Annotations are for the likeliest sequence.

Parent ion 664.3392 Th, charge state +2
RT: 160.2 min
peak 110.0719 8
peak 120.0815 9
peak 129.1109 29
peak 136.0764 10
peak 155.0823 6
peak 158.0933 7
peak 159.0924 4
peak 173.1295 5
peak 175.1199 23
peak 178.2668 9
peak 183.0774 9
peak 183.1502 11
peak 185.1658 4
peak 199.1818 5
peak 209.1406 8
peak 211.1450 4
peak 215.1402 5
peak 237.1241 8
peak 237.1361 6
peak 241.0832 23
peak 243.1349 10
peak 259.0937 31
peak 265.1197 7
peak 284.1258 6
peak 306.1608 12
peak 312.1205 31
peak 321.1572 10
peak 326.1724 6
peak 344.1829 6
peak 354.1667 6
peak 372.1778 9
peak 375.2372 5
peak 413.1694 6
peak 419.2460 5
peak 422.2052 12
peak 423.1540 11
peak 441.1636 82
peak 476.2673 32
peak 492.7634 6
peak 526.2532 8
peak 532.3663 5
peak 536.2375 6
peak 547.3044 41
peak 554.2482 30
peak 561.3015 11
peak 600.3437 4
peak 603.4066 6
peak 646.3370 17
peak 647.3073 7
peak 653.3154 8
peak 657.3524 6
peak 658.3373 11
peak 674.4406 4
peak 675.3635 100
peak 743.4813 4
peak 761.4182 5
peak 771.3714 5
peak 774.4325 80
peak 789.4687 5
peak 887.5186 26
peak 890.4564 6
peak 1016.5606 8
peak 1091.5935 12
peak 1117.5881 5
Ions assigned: {"175.1199": "y1+", "306.1608": "y2+", "419.2460": "y3+", "476.2673": "y4+", "547.3044": "y5+", "675.3635": "y6+", "774.4325": "y7+", "887.5186": "y8+", "1016.5606": "y9+", "183.0774": "b2+", "312.1205": "b3+", "441.1636": "b4+", "554.2482": "b5+", "653.3154": "b6+", "158.0933": "y1-NH3+", "658.3373": "y6-NH3+", "423.1540": "b4-H2O+", "536.2375": "b5-H2O+", "155.0823": "a2+", "284.1258": "a3+", "413.1694": "a4+", "526.2532": "a5+", "215.1402": "internal-EL-CO", "241.0832": "internal-EE-H2O", "243.1349": "internal-EL", "259.0937": "internal-EE", "354.1667": "internal-EEL-H2O", "372.1778": "internal-EEL"}
Proposed sequence: (-17.03)-QAEELVQAGLMR, probability 99%
Chemical formula: C56H94N16O19S
Share of listed intensity explained: 70%
Cleavages seen: 10 of 11
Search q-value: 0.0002
From protein: Probable sugar-binding periplasmic protein (RHE_CH02461, Q2K7E8)
Location: 90-101
Species: Rhizobium etli
Observed mass: 1326.664 Da
Likely co-fragmented peptide: LLTASQMSGPIETVADSIR, charge 3, m/z 663.68; its peaks: y3+ 375.2372, y5+ 561.3015, y7+ 761.4182, y8+ 890.4564

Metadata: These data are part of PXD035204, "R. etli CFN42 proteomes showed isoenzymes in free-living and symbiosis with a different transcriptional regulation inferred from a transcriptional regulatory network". The sample was taken from Rhizobium etli CFN 42. Recorded for this sample: strain: CFN42; material: bacteroids from root nodules; setting: symbiosis with Phaseolus vulgaris; time: 18 days post-inoculation. The peptides come from proteins digested with trypsin. Fragment spectra were generated by HCD and measured on LTQ.